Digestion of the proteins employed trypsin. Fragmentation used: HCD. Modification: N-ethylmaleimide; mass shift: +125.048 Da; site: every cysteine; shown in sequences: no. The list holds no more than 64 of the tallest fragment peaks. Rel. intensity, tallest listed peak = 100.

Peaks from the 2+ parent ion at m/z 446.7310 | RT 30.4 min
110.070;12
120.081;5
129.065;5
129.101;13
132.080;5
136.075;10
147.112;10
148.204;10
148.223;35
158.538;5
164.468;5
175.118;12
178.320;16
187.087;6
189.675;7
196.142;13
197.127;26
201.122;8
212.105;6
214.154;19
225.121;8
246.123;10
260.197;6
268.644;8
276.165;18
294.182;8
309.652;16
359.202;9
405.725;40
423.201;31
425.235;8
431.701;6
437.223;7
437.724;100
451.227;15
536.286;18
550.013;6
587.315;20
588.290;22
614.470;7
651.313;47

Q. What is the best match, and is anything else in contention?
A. QLDIM[Oxidation]TR
Confidence: 99%

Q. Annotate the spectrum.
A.
437.72,precursor-H2O++
651.31,y5+
423.20,y3+
587.32,y5-CH4SO+
214.15,a2+
536.29,y4+
276.17,y2+
175.12,y1+
359.20,y3-CH4SO+
268.64,y4++
225.12,b2-NH3+

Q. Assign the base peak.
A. For m/z 437.724, the assignment is precursor-H2O++: the whole peptide after loss of water.

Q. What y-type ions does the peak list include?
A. y1, y2, y3, y4 and y5.

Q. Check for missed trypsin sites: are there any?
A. No, none.

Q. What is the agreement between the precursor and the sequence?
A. By calculation the m/z is 446.7315, which means an error of -1.1 ppm.